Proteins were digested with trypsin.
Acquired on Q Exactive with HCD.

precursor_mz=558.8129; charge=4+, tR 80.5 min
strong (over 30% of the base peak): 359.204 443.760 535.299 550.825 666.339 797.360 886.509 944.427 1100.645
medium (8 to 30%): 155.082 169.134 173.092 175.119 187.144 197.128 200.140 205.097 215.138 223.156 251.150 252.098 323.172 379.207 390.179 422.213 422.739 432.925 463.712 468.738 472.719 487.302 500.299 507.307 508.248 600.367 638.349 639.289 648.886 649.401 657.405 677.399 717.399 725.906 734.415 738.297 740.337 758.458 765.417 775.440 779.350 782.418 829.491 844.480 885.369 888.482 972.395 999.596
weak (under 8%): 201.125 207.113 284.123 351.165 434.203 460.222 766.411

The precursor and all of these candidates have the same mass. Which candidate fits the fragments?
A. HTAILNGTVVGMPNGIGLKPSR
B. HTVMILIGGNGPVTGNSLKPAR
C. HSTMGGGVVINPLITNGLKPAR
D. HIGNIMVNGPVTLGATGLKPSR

Answer: D
b and y ions matched in the spectrum: 4 for A, 1 for B, 1 for C and 23 for D.

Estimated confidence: 0.99
Peak annotations: 175.12 (y1+), 359.20 (y3+), 487.30 (y4+), 657.41 (y6+), 758.46 (y7+), 829.49 (y8+), 886.51 (y9+), 443.76 (y9++), 999.60 (y10+), 500.30 (y10++), 1100.65 (y11+), 550.83 (y11++), 600.37 (y12++), 648.89 (y13++), 432.93 (y13+++), 677.40 (y14++), 734.42 (y15++), 251.15 (b2+), 422.21 (b4+), 535.30 (b5+), 666.34 (b6+), 765.42 (b7+), 468.74 (b9++), 725.91 (y15-NH3++), 775.44 (y16-NH3++), 460.22 (b9-NH3++), 223.16 (a2+), 507.31 (a5+), 638.35 (a6+), 155.08 (int(GP)), 169.13 (int(PV-CO)), 173.09 (int(AT)), 187.14 (int(TL-CO)), 197.13 (int(PV)), 201.13 (int(VT)), 215.14 (int(TL))